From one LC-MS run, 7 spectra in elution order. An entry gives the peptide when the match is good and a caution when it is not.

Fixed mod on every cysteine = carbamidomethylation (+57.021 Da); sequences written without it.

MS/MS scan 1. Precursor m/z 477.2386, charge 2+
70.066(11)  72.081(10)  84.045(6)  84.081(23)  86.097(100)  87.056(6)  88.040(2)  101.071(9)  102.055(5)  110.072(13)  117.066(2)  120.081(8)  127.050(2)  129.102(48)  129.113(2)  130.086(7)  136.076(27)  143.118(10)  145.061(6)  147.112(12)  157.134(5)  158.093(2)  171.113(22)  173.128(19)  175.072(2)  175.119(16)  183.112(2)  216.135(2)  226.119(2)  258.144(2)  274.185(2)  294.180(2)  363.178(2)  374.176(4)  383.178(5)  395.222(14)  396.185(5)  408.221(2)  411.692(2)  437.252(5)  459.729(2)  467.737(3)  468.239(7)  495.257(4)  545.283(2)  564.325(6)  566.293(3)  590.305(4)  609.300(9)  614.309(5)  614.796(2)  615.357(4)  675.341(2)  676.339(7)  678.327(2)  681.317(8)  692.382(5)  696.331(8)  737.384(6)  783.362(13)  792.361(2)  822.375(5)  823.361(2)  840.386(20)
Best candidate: LGSSNSNFK (99%)
Formula: C40H64N12O15; Monoisotopic mass: 952.4614 Da; Error: +1.3 ppm; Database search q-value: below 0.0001; Order not shown by the fragments: none
Ion assignments:
imm K-NH3: 84.081
imm L/I: 86.097
imm N: 87.056
internal GS-CO: 117.066
imm F: 120.081
internal GS-H2O: 127.050
y(1)-H2O: 129.102
y(1)-NH3: 130.086
a(2): 143.118
internal GS: 145.061
y(1): 147.112
b(2): 171.113
internal SS: 175.072
b(3): 258.144
y(2): 294.180
y(7)-H2O^2: 383.178
y(3): 408.221
y(8)-H2O^2: 411.692
precursor-H2O^2: 468.239
y(4): 495.257
y(5): 609.300
y(6)-H2O: 678.327
y(6): 696.331
y(7): 783.362
y(8)-H2O: 822.375
y(8)-NH3: 823.361
y(8): 840.386

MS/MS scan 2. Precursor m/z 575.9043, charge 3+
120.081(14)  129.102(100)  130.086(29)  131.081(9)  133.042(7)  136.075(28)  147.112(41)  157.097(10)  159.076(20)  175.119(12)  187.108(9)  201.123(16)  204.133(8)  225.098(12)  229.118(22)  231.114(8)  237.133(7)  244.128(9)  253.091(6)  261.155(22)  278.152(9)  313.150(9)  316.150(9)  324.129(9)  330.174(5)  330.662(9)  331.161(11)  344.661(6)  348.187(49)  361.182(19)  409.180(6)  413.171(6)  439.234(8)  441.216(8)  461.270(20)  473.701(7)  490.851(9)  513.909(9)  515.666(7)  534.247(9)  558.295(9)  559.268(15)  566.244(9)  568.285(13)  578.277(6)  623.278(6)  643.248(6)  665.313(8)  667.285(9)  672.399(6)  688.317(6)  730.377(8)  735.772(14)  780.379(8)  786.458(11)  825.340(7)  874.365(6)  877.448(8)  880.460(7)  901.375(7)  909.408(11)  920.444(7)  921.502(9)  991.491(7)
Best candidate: GVVHDDYDCSHYMK (99%)
Formula: C73H104N20O25S2; Monoisotopic mass: 1724.6923 Da; Error: -0.7 ppm; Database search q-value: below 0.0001; Order not shown by the fragments: G1-V2, H4-D6, Y7-D8
Ion assignments:
a(2): 129.102
y(1)-NH3: 130.086
imm C(cam): 133.042
imm Y: 136.075
y(1): 147.112
b(2): 157.097
y(2): 278.152
y(6)^2: 413.171
y(3): 441.216
y(11)^3: 490.851
y(4): 578.277
b(6): 623.278
b(11)^2: 643.248
y(5): 665.313
y(11)^2: 735.772
y(6): 825.340
b(8): 901.375
Probably co-isolated: DAHLNHEELCQTMK, charge 3, m/z 575.93; its peaks: b(3) 324.129, y(5) 667.285, b(6) 688.317, y(6) 780.379

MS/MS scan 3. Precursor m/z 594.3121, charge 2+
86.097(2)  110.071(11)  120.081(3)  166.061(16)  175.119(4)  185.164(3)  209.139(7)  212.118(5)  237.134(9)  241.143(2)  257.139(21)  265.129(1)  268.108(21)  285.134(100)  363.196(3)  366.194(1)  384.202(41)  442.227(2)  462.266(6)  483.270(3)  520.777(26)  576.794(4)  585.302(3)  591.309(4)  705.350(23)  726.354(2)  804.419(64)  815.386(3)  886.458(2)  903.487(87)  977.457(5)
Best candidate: FHVVNEVTSR (99%)
Formula: C52H82N16O16; Monoisotopic mass: 1186.6095 Da; Error: +0.1 ppm; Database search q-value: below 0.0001; Order not shown by the fragments: T8-S9
Ion assignments:
imm H: 110.071
imm F: 120.081
y(1): 175.119
internal HV-CO: 209.139
internal HV: 237.134
a(2): 257.139
b(2): 285.134
y(3): 363.196
b(3)-H2O: 366.194
b(3): 384.202
internal VVNE: 442.227
y(4): 462.266
b(4): 483.270
y(9)^2: 520.777
precursor-H2O^2: 585.302
y(5): 591.309
y(6): 705.350
b(6): 726.354
y(7): 804.419
y(8)-NH3: 886.458
y(8): 903.487

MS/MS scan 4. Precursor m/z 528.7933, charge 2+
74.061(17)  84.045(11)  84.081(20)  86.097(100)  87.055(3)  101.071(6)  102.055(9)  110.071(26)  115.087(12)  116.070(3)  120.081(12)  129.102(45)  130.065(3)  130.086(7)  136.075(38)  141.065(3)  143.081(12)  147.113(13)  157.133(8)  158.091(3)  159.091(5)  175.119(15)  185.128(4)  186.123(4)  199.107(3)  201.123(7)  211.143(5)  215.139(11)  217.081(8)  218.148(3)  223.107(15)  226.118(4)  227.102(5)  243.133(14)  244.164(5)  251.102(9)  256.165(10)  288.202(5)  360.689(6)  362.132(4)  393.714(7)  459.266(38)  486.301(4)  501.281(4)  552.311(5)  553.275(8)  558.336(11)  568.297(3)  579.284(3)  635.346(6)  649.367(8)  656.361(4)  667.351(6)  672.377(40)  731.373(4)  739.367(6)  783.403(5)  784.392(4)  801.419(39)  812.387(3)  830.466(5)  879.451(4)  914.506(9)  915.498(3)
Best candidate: AAIENVGNLR (99%)
Formula: C44H77N15O15; Monoisotopic mass: 1055.5724 Da; Error: -0.3 ppm; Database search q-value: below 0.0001; Order not shown by the fragments: G7-N8
Ion assignments:
imm E-H2O: 84.045
imm L/I: 86.097
imm N: 87.055
imm E: 102.055
a(2): 115.087
b(2): 143.081
internal AI-CO: 157.133
y(1)-NH3: 158.091
y(1): 175.119
internal AI: 185.128
internal IE-CO: 215.139
internal IE: 243.133
b(3): 256.165
y(2): 288.202
y(4): 459.266
y(5): 558.336
y(6): 672.377
y(7)-H2O: 783.403
y(7)-NH3: 784.392
y(7): 801.419
y(8): 914.506

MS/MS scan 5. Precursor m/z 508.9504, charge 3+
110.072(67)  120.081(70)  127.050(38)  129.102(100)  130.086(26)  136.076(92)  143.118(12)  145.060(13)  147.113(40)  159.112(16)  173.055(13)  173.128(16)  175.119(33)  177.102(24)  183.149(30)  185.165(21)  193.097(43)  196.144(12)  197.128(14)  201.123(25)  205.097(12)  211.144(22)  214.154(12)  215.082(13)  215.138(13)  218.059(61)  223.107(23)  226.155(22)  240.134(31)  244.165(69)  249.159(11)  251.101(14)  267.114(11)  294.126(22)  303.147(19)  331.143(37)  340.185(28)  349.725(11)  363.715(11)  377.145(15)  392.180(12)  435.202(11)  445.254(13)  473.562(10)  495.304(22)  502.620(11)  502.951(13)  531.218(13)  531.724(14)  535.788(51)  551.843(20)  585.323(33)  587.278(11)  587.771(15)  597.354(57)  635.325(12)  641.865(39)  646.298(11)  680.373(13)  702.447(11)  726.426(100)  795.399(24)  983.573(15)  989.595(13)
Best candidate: GDSYLSTVNKVTIK (80%); or CGIPLEKPALGVNR as its M+1 isotope (5%)
The evidence is split between these peptides.
Ion assignments under the best match:
y(1)-H2O: 129.102
y(1)-NH3: 130.086
imm Y: 136.076
a(2): 145.060
y(1): 147.113
b(2): 173.055
y(9)^2: 495.304
y(10)^2: 551.843
y(6): 702.447
y(9): 989.595

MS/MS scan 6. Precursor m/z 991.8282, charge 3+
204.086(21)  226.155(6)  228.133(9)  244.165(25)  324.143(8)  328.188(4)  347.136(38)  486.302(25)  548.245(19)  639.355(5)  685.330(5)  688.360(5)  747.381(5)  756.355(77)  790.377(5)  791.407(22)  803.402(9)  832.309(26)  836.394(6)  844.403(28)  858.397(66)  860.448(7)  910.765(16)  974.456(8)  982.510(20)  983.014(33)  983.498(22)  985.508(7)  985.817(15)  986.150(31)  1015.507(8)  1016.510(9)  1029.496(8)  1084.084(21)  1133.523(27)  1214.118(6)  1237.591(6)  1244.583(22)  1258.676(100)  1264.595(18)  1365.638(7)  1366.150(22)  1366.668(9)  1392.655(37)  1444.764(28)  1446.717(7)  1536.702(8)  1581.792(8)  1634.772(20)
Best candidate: RFEDATVQADMKHWPFNVISDGGKPK (90%)
Formula: C133H201N37O39S; Monoisotopic mass: 2972.4603 Da; Error: +0.8 ppm; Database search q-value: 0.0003; Order not shown by the fragments: R1-D4, A5-D10, M11-K12, P15-I19, S20-D21, G22-K24, P25-K26
Ion assignments:
y(2)-H2O: 226.155
internal VQ: 228.133
y(2): 244.165
internal HW: 324.143
y(5): 486.302
b(4): 548.245
y(7): 688.360
b(13)-H2O^2: 756.355
y(14)^2: 791.407
b(14)^2: 858.397
precursor-H2O^3: 985.817
precursor-NH3^3: 986.150
b(10): 1133.523
b(21)^2: 1244.583
y(12): 1258.676
b(22)-NH3^2: 1264.595
b(24)^2: 1365.638
b(12): 1392.655
y(13): 1444.764

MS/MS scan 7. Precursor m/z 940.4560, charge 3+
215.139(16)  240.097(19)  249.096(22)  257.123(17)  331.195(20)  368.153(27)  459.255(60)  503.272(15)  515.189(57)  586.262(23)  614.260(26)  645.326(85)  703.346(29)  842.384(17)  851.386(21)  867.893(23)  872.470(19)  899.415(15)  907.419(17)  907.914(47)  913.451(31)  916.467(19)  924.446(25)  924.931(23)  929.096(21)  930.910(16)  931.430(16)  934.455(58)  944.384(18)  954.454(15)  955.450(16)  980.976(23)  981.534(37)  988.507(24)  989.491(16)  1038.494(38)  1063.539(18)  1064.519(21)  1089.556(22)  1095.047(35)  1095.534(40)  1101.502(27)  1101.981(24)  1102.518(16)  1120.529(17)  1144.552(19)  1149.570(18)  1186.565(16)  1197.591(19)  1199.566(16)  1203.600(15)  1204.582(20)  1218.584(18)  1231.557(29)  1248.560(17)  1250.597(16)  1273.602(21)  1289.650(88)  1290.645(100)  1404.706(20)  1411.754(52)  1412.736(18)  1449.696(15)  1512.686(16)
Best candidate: QQQM[Oxidation]VLDIIENSDPEFGAERDQIK (90%)
Formula: C119H191N33O44S; Monoisotopic mass: 2818.3443 Da; Error: +0.6 ppm; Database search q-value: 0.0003; Order not shown by the fragments: Q3-M4, E10-D13, P14-E15, G17-K24
Ion assignments:
b(2)-NH3: 240.097
b(2): 257.123
b(3)-NH3: 368.153
b(4)-NH3: 515.189
b(5)-NH3: 614.260
y(11)^2: 645.326
b(7)-NH3: 842.384
y(15)^2: 867.893
y(8): 916.467
y(16)^2: 924.446
precursor-H2O^3: 934.455
b(8)-H2O: 954.454
b(8)-NH3: 955.450
y(17)^2: 980.976
y(18)^2: 1038.494
y(9): 1063.539
y(19)^2: 1095.047
y(20)^2: 1144.552
b(10)-NH3: 1197.591
y(22)-NH3^2: 1273.602
y(11): 1289.650
y(11) isotope: 1290.645
b(13)-H2O: 1512.686

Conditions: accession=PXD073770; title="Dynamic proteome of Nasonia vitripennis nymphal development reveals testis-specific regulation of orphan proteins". Organism: Nasonia vitripennis. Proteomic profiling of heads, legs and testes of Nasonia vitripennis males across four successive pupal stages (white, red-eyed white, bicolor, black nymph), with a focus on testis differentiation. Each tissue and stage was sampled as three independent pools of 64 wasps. The proteins had been digested by trypsin. Mass spectrometer used: Q Exactive HF.